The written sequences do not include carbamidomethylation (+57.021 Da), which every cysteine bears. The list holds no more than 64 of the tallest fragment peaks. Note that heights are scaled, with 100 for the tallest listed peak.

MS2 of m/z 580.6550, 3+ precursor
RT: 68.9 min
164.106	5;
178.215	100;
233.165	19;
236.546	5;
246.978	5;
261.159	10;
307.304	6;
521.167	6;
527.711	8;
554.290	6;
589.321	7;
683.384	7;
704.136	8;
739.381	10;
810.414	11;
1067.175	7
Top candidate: FLVVTQK[+114.0429]AAFTCIK
Confidence in the match: uncertain, 60%
Measured neutral mass: 1738.943 Da
Annotation: a2+ = 233.165; b2+ = 261.159; y6+ = 739.381; y7+ = 810.414

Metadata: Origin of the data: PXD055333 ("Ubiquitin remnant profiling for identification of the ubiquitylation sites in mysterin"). Taxon: Homo sapiens. The sample: strain: HEK293T; material: cells; genotype: mysterin RZ finger mutant (H4509A) overexpression; extract: K-ε-GG ubiquitin remnant peptide enrichment. Protease used: trypsin. Note that the data were acquired on Orbitrap Fusion Lumos with HCD fragmentation.